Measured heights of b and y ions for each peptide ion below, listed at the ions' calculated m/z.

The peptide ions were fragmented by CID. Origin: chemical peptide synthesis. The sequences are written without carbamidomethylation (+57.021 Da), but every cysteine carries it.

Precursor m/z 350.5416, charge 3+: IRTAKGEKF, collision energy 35
166.086 110 y1
240.626 20 y4(2+)
270.192 20 b2
285.690 30 b5(2+)
294.181 40 y2
304.674 40 y5(2+)
314.200 30 b6(2+)
340.192 20 y6(2+)
371.240 30 b3
378.722 60 b7(2+)
423.224 10 y3
442.769 999 b8(2+)
468.767 30 y8(2+)
480.245 170 y4
570.372 40 b5
608.340 10 y5
756.436 40 b7

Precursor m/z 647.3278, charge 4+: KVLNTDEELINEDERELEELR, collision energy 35
228.171 10 b2
288.203 30 y2
330.190 10 y5(2+)
341.255 20 b3
417.246 50 y3
455.298 20 b4
465.232 40 b8(2+)
472.762 20 y7(2+)
477.895 50 y11(3+)
515.590 180 y12(3+)
521.774 180 b9(2+)
537.283 60 y8(2+)
546.288 190 y4
553.285 100 y13(3+)
556.345 30 b5
578.316 100 b10(2+)
594.796 100 y9(2+)
596.299 30 y14(3+)
600.299 50 b15(3+)
635.338 60 b11(2+)
639.313 50 y15(3+)
659.372 160 y5
671.372 50 b6
677.655 20 y16(3+)
681.008 120 b17(3+)
699.859 70 b12(2+)
711.338 30 y17(3+)
716.339 999 y11(2+)
724.022 50 b18(3+)
749.352 20 y18(3+)
757.373 50 b13(2+)
767.036 40 b19(3+)
772.881 669 y12(2+)
787.047 20 y19(3+)
788.415 10 y6
800.415 40 b7
820.070 20 y20(3+)
821.894 30 b14(2+)
829.423 190 y13(2+)
893.945 90 y14(2+)
899.945 20 b15(2+)
929.457 120 b8
958.466 20 y15(2+)
964.466 190 b16(2+)
1021.008 30 b17(2+)
1042.542 160 b9
1155.626 20 b10

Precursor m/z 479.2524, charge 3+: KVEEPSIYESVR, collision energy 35
175.119 60 y1
228.171 10 b2
243.632 20 b4(2+)
245.635 40 y4(2+)
274.187 60 y2
292.158 10 b5(2+)
327.166 719 y5(2+)
335.674 60 b6(2+)
357.213 40 b3
361.219 350 y3
383.708 839 y6(2+)
392.216 190 b7(2+)
427.224 20 y7(2+)
473.748 130 b8(2+)
486.256 100 b4
490.262 539 y4
538.269 330 b9(2+)
540.272 30 y9(2+)
581.785 100 b10(2+)
583.309 20 b5
604.793 80 y10(2+)
631.319 50 b11(2+)
653.325 999 y5
654.328 310 y11(2+)
670.341 330 b6
766.409 60 y6
783.425 579 b7
946.488 30 b8

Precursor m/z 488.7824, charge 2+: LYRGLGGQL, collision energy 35
245.642 30 b4(2+)
260.160 80 y2
277.155 70 b2
317.182 60 y3
330.695 270 b6(2+)
359.206 20 b7(2+)
374.203 140 y4
423.235 999 b8(2+)
432.240 160 y8(2+)
433.256 270 b3
544.309 110 y6
603.361 420 b5
660.383 210 b6
700.410 240 y7
717.404 180 b7
845.463 340 b8
863.473 50 y8

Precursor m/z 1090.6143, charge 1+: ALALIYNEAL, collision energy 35
369.250 70 b4
482.334 120 b5
609.288 120 y5
645.397 220 b6
722.372 70 y6
759.440 80 b7
835.456 60 y7
888.483 689 b8
906.493 50 y8
959.520 999 b9

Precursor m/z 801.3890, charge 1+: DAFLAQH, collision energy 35
284.135 150 y2
334.140 579 b3
355.172 400 y3
447.224 549 b4
468.257 330 y4
518.261 999 b5
615.325 380 y5
646.320 539 b6
686.362 589 y6

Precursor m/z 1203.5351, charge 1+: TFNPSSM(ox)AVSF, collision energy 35
570.259 10 y5
657.291 20 y6
781.319 90 b7
841.376 500 y8
852.356 170 b8
951.424 999 b9
955.419 230 y9
1038.456 320 b10

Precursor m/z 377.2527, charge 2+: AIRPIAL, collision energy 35
132.102 270 y1
185.128 90 b2
203.139 200 y2
311.705 180 b6(2+)
341.230 280 b3
413.276 290 y4
438.282 10 b4
551.366 350 b5
569.377 300 y5
622.404 999 b6